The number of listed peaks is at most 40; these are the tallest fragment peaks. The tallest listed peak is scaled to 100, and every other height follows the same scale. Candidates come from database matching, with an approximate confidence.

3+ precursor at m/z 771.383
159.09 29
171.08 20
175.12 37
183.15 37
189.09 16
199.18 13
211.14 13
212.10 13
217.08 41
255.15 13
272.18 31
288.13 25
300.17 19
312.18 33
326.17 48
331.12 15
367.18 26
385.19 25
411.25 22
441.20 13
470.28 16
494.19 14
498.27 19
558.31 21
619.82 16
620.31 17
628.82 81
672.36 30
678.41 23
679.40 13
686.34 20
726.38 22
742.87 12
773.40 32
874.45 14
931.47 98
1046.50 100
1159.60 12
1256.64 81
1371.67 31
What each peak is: 175.12 y_1 +R, 312.18 y_2 +H, 411.25 y_3 +V, 558.31 y_4 +F, 672.36 y_5 +N, 773.40 y_6 +T, 874.45 y_7 +T, 931.47 y_8 +G, 1046.50 y_9 +D, 1256.64 y_11 +PI, 628.82 y_11++, 1371.67 y_12 +D, 686.34 y_12++, 742.87 y_13++ +I, 217.08 b_2 +TD, 331.12 b_3 +N, 619.82 y_11-H2O++, 620.31 y_11-NH3++, 189.09 a_2, 183.15 int. PI-CO, 211.14 int. PI, 212.10 int. NP, 272.18 int. WI-CO, 288.13 int. TW, 300.17 int. WI, 326.17 int. IDP, 367.18 int. PTW-H2O, 385.19 int. PTW, 441.20 int. DPID, 498.27 int. PTWI, 726.38 int. PTWIID, 159.09 imm W
Peptide matches:
  TDNPTWIIDPIDGTTNFVHR: 99%
Modifications: none | Intensity explained: 89% | Organism: Homo sapiens | Measured neutral mass: 2311.127 Da

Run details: Sample source (organism): Homo sapiens. Peptide fragmentation: HCD.